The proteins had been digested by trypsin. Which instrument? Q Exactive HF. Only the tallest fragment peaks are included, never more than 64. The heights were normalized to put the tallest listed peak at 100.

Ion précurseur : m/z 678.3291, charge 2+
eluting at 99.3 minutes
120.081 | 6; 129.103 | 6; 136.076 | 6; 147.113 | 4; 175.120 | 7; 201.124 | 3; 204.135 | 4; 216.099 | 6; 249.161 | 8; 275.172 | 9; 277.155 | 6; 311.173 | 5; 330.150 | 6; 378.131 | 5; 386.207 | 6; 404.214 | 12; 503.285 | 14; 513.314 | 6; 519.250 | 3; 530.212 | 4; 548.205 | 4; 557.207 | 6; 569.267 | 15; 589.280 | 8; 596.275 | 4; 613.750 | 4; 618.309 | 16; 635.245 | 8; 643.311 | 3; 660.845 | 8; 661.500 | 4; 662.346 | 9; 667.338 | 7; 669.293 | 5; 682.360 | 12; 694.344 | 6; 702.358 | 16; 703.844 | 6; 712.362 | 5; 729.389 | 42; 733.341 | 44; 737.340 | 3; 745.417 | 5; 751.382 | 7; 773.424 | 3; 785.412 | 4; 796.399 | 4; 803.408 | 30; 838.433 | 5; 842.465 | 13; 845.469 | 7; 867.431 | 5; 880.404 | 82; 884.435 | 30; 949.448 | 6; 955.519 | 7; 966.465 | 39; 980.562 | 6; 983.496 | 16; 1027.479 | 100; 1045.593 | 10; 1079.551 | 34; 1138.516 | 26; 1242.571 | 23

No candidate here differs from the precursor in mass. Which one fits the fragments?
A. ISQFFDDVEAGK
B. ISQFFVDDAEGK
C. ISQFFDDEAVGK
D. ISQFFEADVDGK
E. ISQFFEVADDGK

The answer is A, ISQFFDDVEAGK.

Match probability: 99%
Ion assignments:
ion	m/z
y9	1027.479
y8	880.404
y7	733.341
y10-NH3	1138.516
y11	1242.571
y6	618.309
y10-H2O++	569.267
y5	503.285
y4	404.214
y3	275.172
y4-H2O	386.207
F immonium	120.081
y1-H2O	129.103
SQ internal	216.099
b3-H2O	311.173
FDD internal	378.131
y1	147.113
y2	204.135
b2	201.124